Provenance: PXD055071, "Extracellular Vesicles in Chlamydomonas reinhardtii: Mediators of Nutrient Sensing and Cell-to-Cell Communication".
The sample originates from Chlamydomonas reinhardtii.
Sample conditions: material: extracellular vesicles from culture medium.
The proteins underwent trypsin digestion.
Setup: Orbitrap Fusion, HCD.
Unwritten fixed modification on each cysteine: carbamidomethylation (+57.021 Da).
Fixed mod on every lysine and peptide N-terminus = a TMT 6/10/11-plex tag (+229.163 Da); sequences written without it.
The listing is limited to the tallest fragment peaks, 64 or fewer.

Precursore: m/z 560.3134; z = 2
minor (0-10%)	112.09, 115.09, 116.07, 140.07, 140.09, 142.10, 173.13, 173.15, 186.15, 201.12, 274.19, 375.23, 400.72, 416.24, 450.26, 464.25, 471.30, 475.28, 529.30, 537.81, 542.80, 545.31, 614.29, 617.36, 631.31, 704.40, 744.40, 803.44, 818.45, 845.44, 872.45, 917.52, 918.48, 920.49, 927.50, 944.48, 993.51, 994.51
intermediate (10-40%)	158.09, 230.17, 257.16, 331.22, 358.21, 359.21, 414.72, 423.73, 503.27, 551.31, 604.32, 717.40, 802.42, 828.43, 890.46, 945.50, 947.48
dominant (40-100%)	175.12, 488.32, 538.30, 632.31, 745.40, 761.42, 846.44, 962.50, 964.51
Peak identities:
175.12	y1 +R
274.19	y2 +V
375.23	y3 +T
488.32	y4 +L
617.36	y5 +E
704.40	y6 +S
761.42	y7 +G
359.21	b1 +E
416.24	b2 +G
503.27	b3 +S
632.31	b4 +E
745.40	b5 +L
846.44	b6 +T
945.50	b7 +V
158.09	y1-NH3
257.16	y2-NH3
358.21	y3-NH3
471.30	y4-NH3
614.29	b4-H2O
828.43	b6-H2O
927.50	b7-H2O
331.22	a1
475.28	a3
604.32	a4
717.40	a5
818.45	a6
917.52	a7
551.31	precursor-H2O 2+
173.13	internal TV-CO
201.12	internal TV
112.09	Imm-R-NH3
230.17	cleaved tag
Matches:
1. EGSELTVR, 0.99
Formula: C44[13C]4H83N12[15N]O17
Theoretical neutral mass: 1118.6134 Da
Precursor error: -1.1 ppm
Share of listed intensity explained: 64%
Bond coverage: 7 of 7
Protein: Phototropin (PHOT, Q8LPD9)
Organism: Chlamydomonas reinhardtii